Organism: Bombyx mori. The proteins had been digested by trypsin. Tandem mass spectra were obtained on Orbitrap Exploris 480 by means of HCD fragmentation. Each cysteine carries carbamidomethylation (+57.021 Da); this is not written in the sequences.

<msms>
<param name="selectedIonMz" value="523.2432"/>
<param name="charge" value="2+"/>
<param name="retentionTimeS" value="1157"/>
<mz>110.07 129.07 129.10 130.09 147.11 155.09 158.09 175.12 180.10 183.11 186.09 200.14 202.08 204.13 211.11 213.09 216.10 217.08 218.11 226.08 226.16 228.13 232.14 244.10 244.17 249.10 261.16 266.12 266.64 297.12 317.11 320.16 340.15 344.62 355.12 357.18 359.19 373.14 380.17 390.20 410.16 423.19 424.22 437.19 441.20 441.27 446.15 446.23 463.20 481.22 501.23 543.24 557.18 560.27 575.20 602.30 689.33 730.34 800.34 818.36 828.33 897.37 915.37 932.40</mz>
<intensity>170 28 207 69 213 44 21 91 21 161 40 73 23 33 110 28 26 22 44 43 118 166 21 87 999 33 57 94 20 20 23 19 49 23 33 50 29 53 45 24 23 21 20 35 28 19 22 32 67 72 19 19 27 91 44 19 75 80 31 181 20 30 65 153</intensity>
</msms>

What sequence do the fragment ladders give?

Precursor m/z 523.2432, charge 2+, neutral mass 1044.472 Da.

y series | from C-terminus | start H2O + H+ (19.018):
y1 147.11: +128.09 = K
y2 244.17: +97.06 = P
y3 359.19: +115.02 = D
y4 446.23: +87.04 = S
y5 560.27: +114.04 = N
y7 818.36: +258.09 = a gap consistent with E + E
y8 932.40: +114.04 = N
Step from the final y ion to the whole peptide (MH+): 113.08 = L/I

With a proton (1.007) as the starting point, the b ladder from the N-terminus reads:
b2 228.13: +227.12 = perhaps A + R, or L/I + N, or Q + V (order unknown)
b3 357.18: +129.05 = E

Across the two ladders, b 357.18 to the complement of y 560.27: 129.04 = E

Match: LNEENSDPK, calculated mass 1044.472 Da. The mass differences alone cannot distinguish L from I.

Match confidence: high, 99%
Fragment annotation: 129.10 = y1-H2O, 130.09 = y1-NH3, 147.11 = y1, 200.14 = a2, 202.08 = NS internal, 211.11 = b2-NH3, 213.09 = DP internal, 226.16 = y2-H2O, 228.13 = b2, 244.17 = y2, 317.11 = NSD internal, 340.15 = b3-NH3, 355.12 = NEE-H2O internal, 357.18 = b3, 359.19 = y3, 373.14 = NEE internal, 446.15 = ENSD internal, 446.23 = y4, 543.24 = y5-NH3, 560.27 = y5, 800.34 = y7-H2O, 818.36 = y7, 915.37 = y8-NH3, 932.40 = y8